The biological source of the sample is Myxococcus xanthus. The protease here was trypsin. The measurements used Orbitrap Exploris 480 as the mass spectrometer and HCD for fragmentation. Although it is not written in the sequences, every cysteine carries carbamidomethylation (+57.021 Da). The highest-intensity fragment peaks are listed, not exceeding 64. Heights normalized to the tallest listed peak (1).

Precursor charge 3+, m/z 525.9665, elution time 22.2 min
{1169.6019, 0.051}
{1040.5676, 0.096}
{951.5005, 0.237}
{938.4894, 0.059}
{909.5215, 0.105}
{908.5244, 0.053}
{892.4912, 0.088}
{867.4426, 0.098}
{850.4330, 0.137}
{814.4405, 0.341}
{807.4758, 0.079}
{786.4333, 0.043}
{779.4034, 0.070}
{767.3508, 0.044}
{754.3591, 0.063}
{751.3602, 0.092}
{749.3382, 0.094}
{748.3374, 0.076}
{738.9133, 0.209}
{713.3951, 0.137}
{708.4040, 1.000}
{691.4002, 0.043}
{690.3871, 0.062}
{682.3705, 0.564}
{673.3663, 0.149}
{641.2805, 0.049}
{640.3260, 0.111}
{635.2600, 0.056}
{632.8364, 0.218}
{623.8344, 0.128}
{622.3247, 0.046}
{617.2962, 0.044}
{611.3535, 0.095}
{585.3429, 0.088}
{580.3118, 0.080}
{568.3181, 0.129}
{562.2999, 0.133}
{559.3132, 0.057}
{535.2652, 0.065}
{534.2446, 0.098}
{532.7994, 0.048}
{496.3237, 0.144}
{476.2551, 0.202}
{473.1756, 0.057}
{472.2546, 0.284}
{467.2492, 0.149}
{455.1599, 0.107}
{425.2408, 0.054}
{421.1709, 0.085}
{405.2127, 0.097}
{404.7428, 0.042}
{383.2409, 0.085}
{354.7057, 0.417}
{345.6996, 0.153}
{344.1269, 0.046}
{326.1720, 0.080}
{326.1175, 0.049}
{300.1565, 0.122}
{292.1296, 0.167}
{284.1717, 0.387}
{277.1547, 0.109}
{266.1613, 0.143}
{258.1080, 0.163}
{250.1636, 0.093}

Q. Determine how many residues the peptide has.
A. The peptide has 14 residues.

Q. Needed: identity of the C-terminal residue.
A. Arginine, i.e. R.

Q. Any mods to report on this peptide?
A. Nope.

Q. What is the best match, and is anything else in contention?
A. VLVEALHTQIPEAR [0.99]

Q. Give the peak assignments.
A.
- 300.1565: int VEA
- 467.2492: y8-H2O++
- 472.2546: y4
- 476.2551: y8++
- 532.7994: y9++
- 559.3132: y10-H2O++
- 568.3181: y10++
- 585.3429: y5
- 623.8344: y11-H2O++
- 632.8364: y11++
- 673.3663: y12-H2O++
- 682.3705: y12++
- 713.3951: y6
- 738.9133: y13++
- 814.4405: y7
- 951.5005: y8
Likely co-fragmented peptide: IYQEMTVPDIVHK (3+), giving b2 277.1547, y2 284.1717, y3 383.2409, b3 405.2127, y4 496.3237, y5 611.3535, y6 708.4040, y7 807.4758, y8 908.5244